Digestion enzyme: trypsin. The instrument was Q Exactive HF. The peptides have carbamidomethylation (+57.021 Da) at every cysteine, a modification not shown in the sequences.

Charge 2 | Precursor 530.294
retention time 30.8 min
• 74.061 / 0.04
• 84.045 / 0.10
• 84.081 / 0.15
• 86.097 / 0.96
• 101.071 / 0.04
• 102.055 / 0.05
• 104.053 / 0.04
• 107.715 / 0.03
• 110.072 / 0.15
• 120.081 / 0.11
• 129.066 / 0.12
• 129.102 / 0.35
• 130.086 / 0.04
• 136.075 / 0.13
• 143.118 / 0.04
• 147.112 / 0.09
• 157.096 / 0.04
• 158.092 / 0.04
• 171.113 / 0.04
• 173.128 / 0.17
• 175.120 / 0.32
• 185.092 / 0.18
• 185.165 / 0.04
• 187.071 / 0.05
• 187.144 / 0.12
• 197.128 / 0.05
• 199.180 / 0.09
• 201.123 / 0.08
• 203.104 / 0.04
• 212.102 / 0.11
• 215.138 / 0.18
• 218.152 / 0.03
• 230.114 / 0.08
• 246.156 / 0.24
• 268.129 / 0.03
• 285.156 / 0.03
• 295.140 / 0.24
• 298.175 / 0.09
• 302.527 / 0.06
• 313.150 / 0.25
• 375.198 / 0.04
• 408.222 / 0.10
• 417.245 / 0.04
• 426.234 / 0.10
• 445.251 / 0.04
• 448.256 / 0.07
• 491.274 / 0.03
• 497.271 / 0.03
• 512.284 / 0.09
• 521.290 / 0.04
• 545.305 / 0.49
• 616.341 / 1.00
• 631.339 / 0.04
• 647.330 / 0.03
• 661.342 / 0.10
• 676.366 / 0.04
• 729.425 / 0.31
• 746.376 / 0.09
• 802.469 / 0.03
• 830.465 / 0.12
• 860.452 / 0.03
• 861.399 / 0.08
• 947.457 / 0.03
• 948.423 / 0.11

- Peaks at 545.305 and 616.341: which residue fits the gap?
  Taking the difference yields 71.036, in agreement with alanine (A), residue mass 71.037.

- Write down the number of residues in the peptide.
  Its length is 11 residues.

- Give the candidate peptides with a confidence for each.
  GATTIAGIEAR 0.99

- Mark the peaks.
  [(74.061, "imm(T)"), (84.045, "imm(E-H2O)"), (86.097, "imm(L/I)"), (101.071, "a2"), (102.055, "imm(E)"), (129.066, "b2"), (143.118, "internal GI-CO"), (158.092, "y1-NH3"), (171.113, "internal GI"), (175.120, "y1"), (185.092, "internal TT-H2O"), (187.144, "internal TI-CO"), (197.128, "internal TI-H2O"), (203.104, "internal TT"), (212.102, "b3-H2O"), (215.138, "internal TI"), (230.114, "b3"), (246.156, "y2"), (313.150, "b4-H2O"), (375.198, "y3"), (426.234, "b5-H2O"), (497.271, "b6-H2O"), (521.290, "p-H2O 2+"), (545.305, "y5"), (616.341, "y6"), (729.425, "y7"), (830.465, "y8")]